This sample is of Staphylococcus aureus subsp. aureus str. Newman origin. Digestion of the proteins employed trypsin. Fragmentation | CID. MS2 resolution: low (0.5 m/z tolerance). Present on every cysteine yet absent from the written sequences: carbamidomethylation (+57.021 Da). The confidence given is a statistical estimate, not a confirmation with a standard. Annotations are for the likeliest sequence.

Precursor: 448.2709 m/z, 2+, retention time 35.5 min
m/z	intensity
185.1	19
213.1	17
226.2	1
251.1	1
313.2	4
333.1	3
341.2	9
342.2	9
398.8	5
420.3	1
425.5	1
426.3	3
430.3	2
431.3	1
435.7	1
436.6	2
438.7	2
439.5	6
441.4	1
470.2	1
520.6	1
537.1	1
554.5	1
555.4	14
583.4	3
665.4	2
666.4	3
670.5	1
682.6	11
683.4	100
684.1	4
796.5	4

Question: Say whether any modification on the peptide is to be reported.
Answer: Yes. Reportable: a heavy SILAC label on K8.

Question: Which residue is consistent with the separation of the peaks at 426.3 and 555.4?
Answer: The step is 129.1; glutamate (E) has residue mass 129.0 and matches it.

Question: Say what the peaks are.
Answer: y6+ 683.4, a2+ 185.1, b2+ 213.1, y5+ 555.4, b3+ 341.2, prec-H2O++ 439.5, y7++ 398.8, y7+ 796.5, y6-NH3+ 666.4, y4+ 426.3, b5+ 583.4, y6-H2O+ 665.4, b4+ 470.2, y2+ 226.2

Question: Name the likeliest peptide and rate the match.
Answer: VIQELSAK[Label:13C(6)15N(2)]
Estimated confidence: firm
Not ruled out: none

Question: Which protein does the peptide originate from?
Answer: Chaperone protein DnaK (dnaK, A6QHC3), residues 564 to 571.

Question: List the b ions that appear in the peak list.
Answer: b2, b3, b4 and b5.

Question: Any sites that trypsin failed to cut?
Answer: Zero.